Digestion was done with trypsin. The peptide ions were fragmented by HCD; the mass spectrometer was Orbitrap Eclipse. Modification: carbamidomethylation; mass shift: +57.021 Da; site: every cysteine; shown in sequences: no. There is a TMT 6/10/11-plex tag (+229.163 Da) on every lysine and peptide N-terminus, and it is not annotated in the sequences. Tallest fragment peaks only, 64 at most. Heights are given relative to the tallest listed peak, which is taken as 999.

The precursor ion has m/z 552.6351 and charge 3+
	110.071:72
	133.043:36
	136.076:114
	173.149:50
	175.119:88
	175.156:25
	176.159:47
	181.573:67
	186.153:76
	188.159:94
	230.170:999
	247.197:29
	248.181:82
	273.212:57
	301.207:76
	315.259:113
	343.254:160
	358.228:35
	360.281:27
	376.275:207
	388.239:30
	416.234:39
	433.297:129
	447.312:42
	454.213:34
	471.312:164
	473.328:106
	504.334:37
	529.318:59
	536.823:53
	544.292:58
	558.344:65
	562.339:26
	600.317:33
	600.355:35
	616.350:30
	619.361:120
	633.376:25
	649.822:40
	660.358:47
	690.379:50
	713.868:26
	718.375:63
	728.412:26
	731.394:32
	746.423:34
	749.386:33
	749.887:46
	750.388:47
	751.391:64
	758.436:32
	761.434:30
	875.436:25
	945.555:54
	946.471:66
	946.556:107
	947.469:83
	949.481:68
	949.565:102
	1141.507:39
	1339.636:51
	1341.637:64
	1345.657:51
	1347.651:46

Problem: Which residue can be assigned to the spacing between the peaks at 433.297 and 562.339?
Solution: Difference 129.042, in line with glutamate (E) (residue mass 129.043).

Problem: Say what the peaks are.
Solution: imm. C(cam) (133.043), imm. Y (136.076), intact tag (230.170), a1+ (315.259), b1+ (343.254), y1+ (376.275), y5++ (388.239), y2+ (433.297), b2+ (471.312), b3+ (558.344), y3+ (562.339), y4+ (619.361), a4+ (690.379), b4+ (718.375), y5-NH3+ (758.436)

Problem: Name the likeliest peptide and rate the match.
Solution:
1) IQSCYRGEGK (prob. 99%)

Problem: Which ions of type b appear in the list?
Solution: b1, b2, b3 and b4.

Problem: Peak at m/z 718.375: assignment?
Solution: You are looking at b4+ at m/z 718.375, which corresponds to the first 4 residues (IQSC), charge 1+.